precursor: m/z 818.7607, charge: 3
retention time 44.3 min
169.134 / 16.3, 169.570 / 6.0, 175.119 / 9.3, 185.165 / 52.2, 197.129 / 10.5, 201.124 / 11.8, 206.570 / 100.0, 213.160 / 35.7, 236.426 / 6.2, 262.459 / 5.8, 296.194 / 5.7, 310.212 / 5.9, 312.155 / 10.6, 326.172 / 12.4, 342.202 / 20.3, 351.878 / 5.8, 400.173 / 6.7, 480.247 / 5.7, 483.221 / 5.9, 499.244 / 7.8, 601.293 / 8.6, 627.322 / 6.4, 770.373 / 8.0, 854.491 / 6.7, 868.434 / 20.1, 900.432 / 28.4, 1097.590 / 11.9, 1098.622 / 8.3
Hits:
1. IVEVTIPVEM[+15.9949]DDGSVKVFTGFR (confidence 90%)
Theoretical neutral mass: 2453.2512 Da
Precursor mass error: +3.7 ppm
Matched intensity: 58%
Backbone bonds with an ion: 8 of 21
From protein: Glutamate dehydrogenase (gdhA, P80319)
Species: Pyrococcus furiosus
Measured neutral mass: 2453.260 Da
Order not fixed by the main ion series: I1-V2, V4-I6, P7-D12, G13-V15, K16-V17, T19-F21
Peak labels: 175.119 y1 | 480.247 y4 | 627.322 y5 | 854.491 y7 | 1097.590 y10 | 900.432 y16^2 | 213.160 b2 | 342.202 b3 | 868.434 y16-64^2 | 185.165 a2 | 169.134 internal PV-28 | 197.129 internal PV | 201.124 internal VT | 310.212 internal IPV | 326.172 internal PVE

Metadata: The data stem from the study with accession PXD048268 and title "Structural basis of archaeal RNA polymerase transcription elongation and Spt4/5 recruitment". Sample source (organism): Pyrococcus furiosus. Structure-function study of archaeal RNA polymerase and Spt4/5 in Pyrococcus furiosus. Affinity purification-mass spectrometry compared His-tagged RNA polymerase (rpoD-tagged strain) pulldowns with a His-tag-only control strain to identify interacting proteins, four replicates each. Conditions of this sample: material: His-tag affinity eluate from cell lysate; genotype: His-tagged rpoD (RNA polymerase subunit D); treatment: pulldown bait: His-tagged RNA polymerase; time: 12 hours growth; medium: half-strength SME with yeast extract, peptone, pyruvate; setting: 95 °C, anaerobic. Protein cleavage by trypsin. Instrument used: Q Exactive HF.